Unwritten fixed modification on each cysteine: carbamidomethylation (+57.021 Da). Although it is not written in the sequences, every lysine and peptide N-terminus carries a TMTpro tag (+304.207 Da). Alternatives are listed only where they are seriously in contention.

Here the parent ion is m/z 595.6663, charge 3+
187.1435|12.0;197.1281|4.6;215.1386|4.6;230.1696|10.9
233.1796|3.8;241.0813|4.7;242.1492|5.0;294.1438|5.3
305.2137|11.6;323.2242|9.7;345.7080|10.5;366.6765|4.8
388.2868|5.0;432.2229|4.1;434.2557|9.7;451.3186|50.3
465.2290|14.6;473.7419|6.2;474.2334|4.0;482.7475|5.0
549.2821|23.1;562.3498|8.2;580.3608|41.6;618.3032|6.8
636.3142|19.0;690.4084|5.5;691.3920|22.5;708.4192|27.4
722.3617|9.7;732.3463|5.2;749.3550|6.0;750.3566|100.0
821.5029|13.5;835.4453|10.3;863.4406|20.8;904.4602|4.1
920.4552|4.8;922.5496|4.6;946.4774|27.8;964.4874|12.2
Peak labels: 451.3186: y1 | 580.3608: y2 | 708.4192: y3 | 821.5029: y4 | 922.5496: y5 | 434.2557: b1 | 549.2821: b2 | 636.3142: b3 | 750.3566: b4 | 863.4406: b5 | 964.4874: b6 | 562.3498: y2-18 | 690.4084: y3-18 | 691.3920: y3-17 | 345.7080: y3-18^2 | 618.3032: b3-18 | 732.3463: b4-18 | 946.4774: b6-18 | 722.3617: a4 | 835.4453: a5 | 187.1435: internal LT-28 | 197.1281: internal LT-18 | 215.1386: internal LT | 242.1492: internal LQ | 305.2137: whole tag
Assignment: EDSNLTLQEK (confident, 99%)
PTMs: only the fixed ones
Precursor error: -2.4 ppm
Bonds covered: 9 of 9
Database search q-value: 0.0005
Protein: Ras GTPase-activating-like protein IQGAP1 (IQGAP1, P46940)
Taxon: Homo sapiens
Measured neutral mass: 1783.977 Da
Order not shown by the fragments: none

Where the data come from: Sample species: Homo sapiens. Digestion enzyme: trypsin. How were the spectra acquired? On Orbitrap Exploris 480, using HCD.